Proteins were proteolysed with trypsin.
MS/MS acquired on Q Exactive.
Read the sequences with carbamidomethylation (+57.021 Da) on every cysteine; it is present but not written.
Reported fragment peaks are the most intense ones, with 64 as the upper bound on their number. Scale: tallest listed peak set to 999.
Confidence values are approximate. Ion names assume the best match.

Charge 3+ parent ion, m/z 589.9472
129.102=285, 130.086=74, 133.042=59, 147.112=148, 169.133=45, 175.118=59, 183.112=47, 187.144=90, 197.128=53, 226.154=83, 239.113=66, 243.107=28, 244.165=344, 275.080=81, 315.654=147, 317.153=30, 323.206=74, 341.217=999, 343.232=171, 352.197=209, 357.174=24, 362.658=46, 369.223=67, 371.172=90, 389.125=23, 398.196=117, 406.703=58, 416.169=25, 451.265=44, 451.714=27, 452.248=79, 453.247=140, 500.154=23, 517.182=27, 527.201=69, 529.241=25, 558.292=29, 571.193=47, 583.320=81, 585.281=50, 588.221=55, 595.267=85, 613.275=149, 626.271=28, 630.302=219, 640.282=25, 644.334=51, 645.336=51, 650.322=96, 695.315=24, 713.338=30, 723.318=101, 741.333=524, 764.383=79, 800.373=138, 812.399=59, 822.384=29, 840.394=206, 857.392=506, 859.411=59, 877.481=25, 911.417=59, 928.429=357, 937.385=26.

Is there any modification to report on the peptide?
The answer is no.

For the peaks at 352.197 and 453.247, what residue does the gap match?
Difference 101.050, in line with threonine (T) (residue mass 101.048).

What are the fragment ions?
129.102: y1-H2O
130.086: y1-NH3
133.042: C(cam) immonium
147.112: y1
187.144: a2
197.128: b2-H2O
226.154: y2-H2O
239.113: internal-HT
243.107: internal-NQ
244.165: y2
275.080: internal-CN
323.206: y3-H2O
341.217: y3
352.197: b3
362.658: b6-NH3 2+
371.172: b6 2+
389.125: internal-GGCN
451.265: y4-H2O
452.248: y4-NH3
453.247: b4
527.201: internal-HTCQ
583.320: y5
585.281: a5
595.267: b5-H2O
613.275: b5
713.338: a6
723.318: b6-H2O
741.333: b6
800.373: y7
822.384: b7-H2O
840.394: b7
857.392: y8
928.429: y9

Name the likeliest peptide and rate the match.
* TIHTCQVAGGCNQPPK: 0.99